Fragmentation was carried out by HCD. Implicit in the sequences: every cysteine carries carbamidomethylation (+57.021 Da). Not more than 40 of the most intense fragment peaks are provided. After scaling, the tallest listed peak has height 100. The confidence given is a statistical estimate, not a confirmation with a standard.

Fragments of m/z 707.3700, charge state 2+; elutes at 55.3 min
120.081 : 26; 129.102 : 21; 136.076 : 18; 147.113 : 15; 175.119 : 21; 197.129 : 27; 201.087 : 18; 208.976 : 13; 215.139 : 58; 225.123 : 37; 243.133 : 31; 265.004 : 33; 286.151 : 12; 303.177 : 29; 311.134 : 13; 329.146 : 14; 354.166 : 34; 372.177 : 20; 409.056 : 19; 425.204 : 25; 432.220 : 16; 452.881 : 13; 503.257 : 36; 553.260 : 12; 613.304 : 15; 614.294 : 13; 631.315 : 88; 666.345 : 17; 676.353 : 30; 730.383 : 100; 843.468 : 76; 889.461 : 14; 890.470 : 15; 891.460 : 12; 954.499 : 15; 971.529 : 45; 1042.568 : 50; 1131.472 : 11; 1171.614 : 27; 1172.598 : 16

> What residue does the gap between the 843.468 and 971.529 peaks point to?
A difference of 128.061 is observed; it matches glutamine (Q), residue mass 128.059.

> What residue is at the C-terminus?
It is arginine (R).

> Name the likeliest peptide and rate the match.
#1 ELEAQLVQAEQR (confidence 99%)

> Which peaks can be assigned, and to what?
175.119: y1, 303.177: y2, 432.220: y3, 503.257: y4, 631.315: y5, 730.383: y6, 843.468: y7, 971.529: y8, 1042.568: y9, 1171.614: y10, 243.133: b2, 372.177: b3, 286.151: y2-NH3, 613.304: y5-H2O, 614.294: y5-NH3, 954.499: y8-NH3, 225.123: b2-H2O, 354.166: b3-H2O, 425.204: b4-H2O, 553.260: b5-H2O, 666.345: b6-H2O, 215.139: a2, 201.087: internal EA, 311.134: internal EAQ-H2O, 329.146: internal EAQ

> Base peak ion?
At m/z 730.383 the ion is y6, which denotes the last 6 residues (VQAEQR), charge 1+.

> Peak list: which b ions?
b2 and b3.

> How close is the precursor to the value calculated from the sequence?
Using the theoretical m/z of 707.3703, one obtains an error of -0.4 ppm.

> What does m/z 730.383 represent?
m/z 730.383 corresponds to y6, i.e. the last 6 residues (VQAEQR), charge 1+.